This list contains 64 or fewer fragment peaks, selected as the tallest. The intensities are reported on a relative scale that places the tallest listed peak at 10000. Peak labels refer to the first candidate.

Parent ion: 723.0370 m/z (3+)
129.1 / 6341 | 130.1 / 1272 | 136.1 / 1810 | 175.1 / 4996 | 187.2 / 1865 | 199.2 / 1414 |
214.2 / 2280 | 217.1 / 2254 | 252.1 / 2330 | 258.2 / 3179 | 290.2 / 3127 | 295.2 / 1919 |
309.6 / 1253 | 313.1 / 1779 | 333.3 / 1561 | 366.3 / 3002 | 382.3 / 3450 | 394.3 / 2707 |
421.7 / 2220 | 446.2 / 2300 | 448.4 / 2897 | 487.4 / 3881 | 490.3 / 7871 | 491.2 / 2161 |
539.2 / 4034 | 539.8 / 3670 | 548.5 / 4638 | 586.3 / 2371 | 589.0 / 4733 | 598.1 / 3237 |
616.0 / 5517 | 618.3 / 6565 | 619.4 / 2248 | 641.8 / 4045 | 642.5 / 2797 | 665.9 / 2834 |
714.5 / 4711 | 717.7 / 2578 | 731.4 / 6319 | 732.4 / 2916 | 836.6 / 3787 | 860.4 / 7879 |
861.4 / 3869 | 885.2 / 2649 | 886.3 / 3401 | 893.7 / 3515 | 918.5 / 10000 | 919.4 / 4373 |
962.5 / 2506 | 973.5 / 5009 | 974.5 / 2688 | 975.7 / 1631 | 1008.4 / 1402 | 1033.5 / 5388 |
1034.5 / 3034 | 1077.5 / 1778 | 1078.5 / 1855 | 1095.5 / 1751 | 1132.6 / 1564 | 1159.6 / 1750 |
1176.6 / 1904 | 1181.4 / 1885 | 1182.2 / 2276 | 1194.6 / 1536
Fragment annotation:
* 175.1 = y1
* 217.1 = a2
* 290.2 = y2
* 366.3 = y6 2+ or b9 3+
* 382.3 = b3
* 448.4 = b7 2+
* 487.4 = y8 2+
* 490.3 = y4
* 491.2 = y4 isotope
* 548.5 = b9 2+
* 589.0 = b10-H2O 2+
* 598.1 = b10 2+
* 618.3 = y5
* 619.4 = y5 isotope
* 641.8 = y16 3+
* 731.4 = y6
* 732.4 = y6 isotope
* 836.6 = y14 2+
* 860.4 = y7
* 861.4 = y7 isotope
* 893.7 = y15 2+
* 973.5 = y8
* 974.5 = y8 isotope
* 1008.4 = b8
* 1077.5 = b9-H2O
* 1078.5 = b9-NH3
* 1095.5 = b9
* 1159.6 = y10
* 1176.6 = b10-H2O
* 1194.6 = b10
Match: MLHNHFDLSVIELKAEDR
Reliability: 0.99
Elemental formula: C95H151N27O29S | Theoretical neutral mass: 2166.0892 Da | Intensity explained: 51% | Bond coverage: 13 of 17 | Species: Homo sapiens | Stretches of unproven order: M1-L2, H5-D7, A15-E16

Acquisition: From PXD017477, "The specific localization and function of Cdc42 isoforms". The biological material was derived from Homo sapiens. Sample details: strain: HEK; material: cell lysate; extract: GFP-Trap immunoprecipitation, on-bead trypsin/LysC digest; time: 2 days after transfection. The protease used was trypsin. Instrument = Orbitrap Fusion; fragmentation = HCD. MS2 resolution: low (0.5 m/z tolerance).